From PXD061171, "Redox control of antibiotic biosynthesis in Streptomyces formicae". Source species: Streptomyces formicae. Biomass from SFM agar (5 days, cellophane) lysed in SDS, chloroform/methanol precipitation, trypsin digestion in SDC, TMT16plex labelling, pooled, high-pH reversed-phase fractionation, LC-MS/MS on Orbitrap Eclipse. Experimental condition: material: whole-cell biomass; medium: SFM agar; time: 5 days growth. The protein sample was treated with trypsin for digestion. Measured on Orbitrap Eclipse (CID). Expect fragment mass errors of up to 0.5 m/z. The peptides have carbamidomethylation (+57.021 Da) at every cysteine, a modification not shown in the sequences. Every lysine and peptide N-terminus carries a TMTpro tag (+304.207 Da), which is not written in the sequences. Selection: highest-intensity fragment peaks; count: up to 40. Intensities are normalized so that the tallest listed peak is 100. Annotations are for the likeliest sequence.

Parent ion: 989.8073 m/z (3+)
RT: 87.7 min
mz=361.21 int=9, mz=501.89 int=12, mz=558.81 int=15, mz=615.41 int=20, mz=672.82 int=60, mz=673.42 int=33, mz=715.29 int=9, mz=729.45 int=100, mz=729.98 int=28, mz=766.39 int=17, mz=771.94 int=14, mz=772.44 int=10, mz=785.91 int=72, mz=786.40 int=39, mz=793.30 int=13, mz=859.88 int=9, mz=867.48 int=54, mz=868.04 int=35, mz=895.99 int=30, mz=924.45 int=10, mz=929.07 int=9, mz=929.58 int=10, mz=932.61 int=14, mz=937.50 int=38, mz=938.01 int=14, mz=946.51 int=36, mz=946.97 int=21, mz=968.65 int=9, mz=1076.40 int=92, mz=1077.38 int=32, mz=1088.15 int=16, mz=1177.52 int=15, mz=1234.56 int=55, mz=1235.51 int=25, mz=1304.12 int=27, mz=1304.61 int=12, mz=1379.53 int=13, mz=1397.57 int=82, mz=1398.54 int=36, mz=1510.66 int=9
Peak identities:
361.21,y2
793.30,y6
1076.40,y9
1177.52,y10
1234.56,y11
1397.57,y12
1510.66,y13
766.39,b5
501.89,b7++
558.81,b8++
615.41,b9++
672.82,b10++
729.45,b11++
785.91,b12++
867.48,b13++
895.99,b14++
946.51,b15++
1088.15,b18++
1304.12,b22++
1379.53,y12-H2O
937.50,b15-H2O++
1077.38,y9 isotope
1235.51,y11 isotope
1398.54,y12 isotope
Rank 1: AAGFDHVNLDLIYGTPGESDDDWR, probability 0.99
PTMs: only the fixed ones | Formula: C125[13C]7H192N32[15N]2O44 | Precursor mass error: -0.2 ppm | Explained intensity: 76% | Bonds covered: 12 of 23 | Neutral mass: 2966.400 Da | Residues the ladder does not order: A1-D5, H6-V7, P16-E18, S19-D22, W23-R24